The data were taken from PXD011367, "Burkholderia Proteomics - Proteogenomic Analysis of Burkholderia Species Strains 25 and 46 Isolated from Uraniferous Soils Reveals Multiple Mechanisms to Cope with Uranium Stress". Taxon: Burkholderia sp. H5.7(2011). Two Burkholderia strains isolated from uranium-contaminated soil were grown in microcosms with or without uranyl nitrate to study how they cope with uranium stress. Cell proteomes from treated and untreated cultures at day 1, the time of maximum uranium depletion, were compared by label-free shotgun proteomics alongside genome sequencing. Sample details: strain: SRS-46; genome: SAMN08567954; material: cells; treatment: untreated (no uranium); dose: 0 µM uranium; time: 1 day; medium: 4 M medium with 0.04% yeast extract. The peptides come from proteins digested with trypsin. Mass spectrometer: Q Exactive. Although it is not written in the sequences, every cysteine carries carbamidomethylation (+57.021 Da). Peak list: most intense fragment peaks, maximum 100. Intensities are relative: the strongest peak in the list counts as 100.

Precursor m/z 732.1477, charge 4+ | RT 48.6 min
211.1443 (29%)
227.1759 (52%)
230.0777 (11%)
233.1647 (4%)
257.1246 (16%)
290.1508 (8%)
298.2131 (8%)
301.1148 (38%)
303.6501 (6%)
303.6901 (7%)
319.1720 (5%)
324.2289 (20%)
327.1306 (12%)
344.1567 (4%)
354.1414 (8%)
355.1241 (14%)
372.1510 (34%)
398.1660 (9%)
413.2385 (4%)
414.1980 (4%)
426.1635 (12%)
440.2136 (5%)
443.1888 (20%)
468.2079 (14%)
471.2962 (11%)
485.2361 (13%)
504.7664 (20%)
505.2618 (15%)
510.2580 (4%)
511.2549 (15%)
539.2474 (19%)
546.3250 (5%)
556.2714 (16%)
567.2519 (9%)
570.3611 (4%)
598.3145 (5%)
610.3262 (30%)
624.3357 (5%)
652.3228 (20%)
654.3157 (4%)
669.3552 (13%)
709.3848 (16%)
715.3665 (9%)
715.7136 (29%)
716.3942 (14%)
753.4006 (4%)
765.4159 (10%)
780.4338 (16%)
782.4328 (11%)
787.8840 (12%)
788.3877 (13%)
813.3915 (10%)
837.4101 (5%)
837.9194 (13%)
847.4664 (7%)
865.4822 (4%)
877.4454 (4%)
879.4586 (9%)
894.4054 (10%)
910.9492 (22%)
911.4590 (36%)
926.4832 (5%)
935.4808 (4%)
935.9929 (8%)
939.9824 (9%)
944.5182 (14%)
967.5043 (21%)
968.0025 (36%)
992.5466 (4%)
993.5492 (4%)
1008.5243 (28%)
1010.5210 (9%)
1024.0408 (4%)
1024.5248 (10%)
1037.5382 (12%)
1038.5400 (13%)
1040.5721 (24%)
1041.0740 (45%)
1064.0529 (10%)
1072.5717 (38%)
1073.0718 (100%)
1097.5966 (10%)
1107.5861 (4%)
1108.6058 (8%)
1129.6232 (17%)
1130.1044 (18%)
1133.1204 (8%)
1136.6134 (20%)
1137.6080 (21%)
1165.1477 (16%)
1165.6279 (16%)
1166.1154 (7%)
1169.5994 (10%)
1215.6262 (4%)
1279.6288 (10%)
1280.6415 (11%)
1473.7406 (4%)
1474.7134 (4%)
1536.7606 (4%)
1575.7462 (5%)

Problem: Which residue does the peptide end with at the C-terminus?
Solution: K = lysine.

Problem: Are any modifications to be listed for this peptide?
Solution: Yes, this peptide has oxidation on M26.

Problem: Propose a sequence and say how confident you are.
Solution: LIADNAALPIIFVTGHGDVPMAVSTM[Oxidation]KK
Assignment confidence: very high

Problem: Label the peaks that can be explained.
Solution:
| m/z | ion |
|---|---|
| 227.1759 | b2 |
| 257.1246 | NAA internal |
| 298.2131 | b3 |
| 301.1148 | ADN internal |
| 324.2289 | LPI internal |
| 372.1510 | ADNA internal |
| 413.2385 | b4 |
| 414.1980 | IADN internal |
| 471.2962 | PIIF internal |
| 504.7664 | y9²⁺ |
| 510.2580 | b5-NH3 |
| 546.3250 | y5-CH4SO |
| 570.3611 | PIIFV internal |
| 598.3145 | b6 |
| 610.3262 | y5 |
| 652.3228 | b7-NH3 |
| 669.3552 | b7 |
| 709.3848 | y6 |
| 715.3665 | y20³⁺ |
| 765.4159 | b8-NH3 |
| 780.4338 | y7 |
| 782.4328 | b8 |
| 787.8840 | y15²⁺ |
| 788.3877 | y15²⁺ 13C |
| 837.4101 | y16²⁺ |
| 847.4664 | y8-CH4SO |
| 910.9492 | y17²⁺ |
| 911.4590 | y8 |
| 944.5182 | y9-CH4SO |
| 967.5043 | y18²⁺ |
| 968.0025 | y18²⁺ 13C |
| 1008.5243 | y9 |
| 1024.0408 | y19²⁺ |
| 1064.0529 | y20-NH3²⁺ |
| 1072.5717 | y20²⁺ |
| 1107.5861 | y10 |
| 1279.6288 | y12 |
| 1280.6415 | y12 13C |
| 1473.7406 | y14 |